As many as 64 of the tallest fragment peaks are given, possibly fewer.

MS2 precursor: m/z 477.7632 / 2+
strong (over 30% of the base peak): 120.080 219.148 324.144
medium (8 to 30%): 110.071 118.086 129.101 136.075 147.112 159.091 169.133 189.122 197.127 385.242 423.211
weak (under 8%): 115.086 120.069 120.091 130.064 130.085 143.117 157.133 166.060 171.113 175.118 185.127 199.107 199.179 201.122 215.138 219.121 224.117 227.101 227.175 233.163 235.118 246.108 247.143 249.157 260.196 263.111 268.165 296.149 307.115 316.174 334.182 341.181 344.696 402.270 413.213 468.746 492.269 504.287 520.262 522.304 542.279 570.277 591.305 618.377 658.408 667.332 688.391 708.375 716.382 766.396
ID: FVWHPVAV
Probability: 99%
Calculated monoisotopic mass: 953.5123 Da
Matched intensity: 65%
Bonds covered: 6 of 7
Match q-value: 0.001
Neutral mass: 953.512 Da
Cleavage: one end was not made by the enzyme
Order taken from the database: F1-V2
Peaks accounted for: imm. H at 110.071, y1 at 118.086, imm. F at 120.080, imm. W at 159.091, internal PV-CO at 169.133, y2-H2O at 171.113, y2 at 189.122, internal PV at 197.127, a2 at 219.148, internal HP at 235.118, b2 at 247.143, internal PVA at 268.165, internal WH-CO at 296.149, internal WH at 324.144, y4 at 385.242, internal VWH at 423.211, internal VWHP at 520.262, y5 at 522.304, b4 at 570.277, b5 at 667.332, y6 at 708.375, b6 at 766.396

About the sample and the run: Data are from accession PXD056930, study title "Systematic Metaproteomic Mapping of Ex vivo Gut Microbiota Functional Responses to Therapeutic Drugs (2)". Experimental condition: organism: human gut metagenome; material: feces (ex vivo cultured gut microbiota). Digestion of the proteins employed trypsin. Measured on Orbitrap Exploris 480 (HCD).